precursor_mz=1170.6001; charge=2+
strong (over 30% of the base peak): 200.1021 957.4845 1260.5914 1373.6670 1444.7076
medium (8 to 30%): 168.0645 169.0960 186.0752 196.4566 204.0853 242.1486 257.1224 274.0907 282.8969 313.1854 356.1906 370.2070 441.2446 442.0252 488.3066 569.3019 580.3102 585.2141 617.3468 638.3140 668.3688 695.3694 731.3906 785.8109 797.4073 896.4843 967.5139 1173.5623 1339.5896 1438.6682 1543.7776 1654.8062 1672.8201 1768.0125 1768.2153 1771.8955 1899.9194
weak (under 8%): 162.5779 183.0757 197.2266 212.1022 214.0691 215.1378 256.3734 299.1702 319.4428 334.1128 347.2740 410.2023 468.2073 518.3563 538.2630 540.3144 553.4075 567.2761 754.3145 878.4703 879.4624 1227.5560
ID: AQLQQVEVALSTDPENEDLLK (confident, 99%)
Modifications: none
Molecular formula: C100H166N26O38
Calculated mass: 2339.1856 Da
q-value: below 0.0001
Protein match: Survival of motor neuron-related-splicing factor 30 (SMNDC1, A0A671UZZ2)
Protein positions: 14-34
Observed mass: 2339.186 Da
Order not fixed by the main ion series: A1-Q2, T12-D13, P14-E15, D18-K21
Peak labels: b2-NH3 = 183.0757 | b2 = 200.1021 | internal QL = 242.1486 | internal QQ = 257.1224 | b3 = 313.1854 | internal QQV = 356.1906 | internal QLQ = 370.2070 | b4 = 441.2446 | y4 = 488.3066 | b5 = 569.3019 | internal PENED = 585.2141 | y5 = 617.3468 | b6 = 668.3688 | y6 = 731.3906 | b7 = 797.4073 | b8-H2O = 878.4703 | b8-NH3 = 879.4624 | b8 = 896.4843 | y8 = 957.4845 | b9 = 967.5139 | y10 = 1173.5623 | y11 = 1260.5914 | y12 = 1373.6670 | y13 = 1444.7076 | y14 = 1543.7776 | y15-H2O = 1654.8062 | y15 = 1672.8201 | y16 = 1771.8955

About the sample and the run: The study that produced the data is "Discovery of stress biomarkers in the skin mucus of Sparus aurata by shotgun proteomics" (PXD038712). Sampled organism(s): Sparus aurata. Sample details: material: skin mucus; treatment: hypoxia. The proteins had been digested by trypsin. Acquisition instrument: Q Exactive.